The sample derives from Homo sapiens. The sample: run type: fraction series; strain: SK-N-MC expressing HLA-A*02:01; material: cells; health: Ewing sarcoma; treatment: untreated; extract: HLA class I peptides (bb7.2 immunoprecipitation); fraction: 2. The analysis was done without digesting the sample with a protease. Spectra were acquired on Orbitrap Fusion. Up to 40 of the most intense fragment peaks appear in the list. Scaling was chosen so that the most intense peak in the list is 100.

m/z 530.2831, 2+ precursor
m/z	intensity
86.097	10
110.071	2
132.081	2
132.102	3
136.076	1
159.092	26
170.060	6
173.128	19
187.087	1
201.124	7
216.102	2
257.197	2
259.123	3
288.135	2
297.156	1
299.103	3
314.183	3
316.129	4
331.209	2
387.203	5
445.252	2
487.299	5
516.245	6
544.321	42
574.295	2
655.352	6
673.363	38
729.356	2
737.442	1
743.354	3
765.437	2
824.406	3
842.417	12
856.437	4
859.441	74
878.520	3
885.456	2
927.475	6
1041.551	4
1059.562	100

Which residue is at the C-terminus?
Valine (V).

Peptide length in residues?
Residue count: 10.

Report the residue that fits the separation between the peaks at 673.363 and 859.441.
That is a gap of 186.078, so it matches tryptophan (W) (residue mass 186.079).

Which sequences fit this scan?
1) SLWEGGVRGV	0.99

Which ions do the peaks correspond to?
1059.56,prec
859.44,y8
544.32,y6
673.36,y7
159.09,imm. W
173.13,a2
842.42,y8-NH3
86.10,imm. L/I
201.12,b2
655.35,y7-H2O
516.25,b4
487.30,y5
387.20,b3
316.13,internal WE
314.18,y3-NH3
331.21,y3
885.46,b8
288.14,internal WE-CO
729.36,b7

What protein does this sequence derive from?
Arylsulfatase B (ARSB, P15848), residues 320 to 329.

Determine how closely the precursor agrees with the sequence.
Referenced to the computed m/z of 530.2827, the error is +0.7 ppm.

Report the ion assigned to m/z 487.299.
m/z 487.299 is labelled y5, which refers to the last 5 residues (GVRGV), charge 1+.